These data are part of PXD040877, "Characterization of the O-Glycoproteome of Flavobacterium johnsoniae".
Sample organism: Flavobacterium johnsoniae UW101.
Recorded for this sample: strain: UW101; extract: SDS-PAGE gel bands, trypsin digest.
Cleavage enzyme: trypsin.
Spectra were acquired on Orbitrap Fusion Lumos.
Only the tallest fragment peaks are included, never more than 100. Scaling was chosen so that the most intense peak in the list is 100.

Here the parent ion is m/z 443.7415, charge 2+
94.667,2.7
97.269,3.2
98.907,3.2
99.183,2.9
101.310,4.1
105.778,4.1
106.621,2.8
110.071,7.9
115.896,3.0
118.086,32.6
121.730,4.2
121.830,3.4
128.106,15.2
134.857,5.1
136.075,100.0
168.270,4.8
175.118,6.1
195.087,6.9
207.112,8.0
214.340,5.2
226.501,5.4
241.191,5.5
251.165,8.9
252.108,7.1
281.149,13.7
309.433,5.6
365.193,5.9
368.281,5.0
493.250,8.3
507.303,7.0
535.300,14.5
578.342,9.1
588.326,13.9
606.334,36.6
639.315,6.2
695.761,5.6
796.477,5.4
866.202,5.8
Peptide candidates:
  GHGLGLAYV: 0.99
PTMs: none | Mass error: -2.7 ppm | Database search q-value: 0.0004 | Source protein: histidine kinase (Fjoh_3461, A5FE88) | Residues: 489-497 | Neutral mass: 885.468 Da
Explained peaks:
| m/z | ion |
|---|---|
| 136.075 | Y immonium |
| 606.334 | b7+ |
| 118.086 | y1+ |
| 535.300 | b6+ |
| 588.326 | b7-H2O+ |
| 281.149 | y2+ |
| 578.342 | a7+ |
| 110.071 | H immonium |
| 252.108 | b3+ |
| 507.303 | a6+ |
| 195.087 | b2+ |
| 365.193 | b4+ |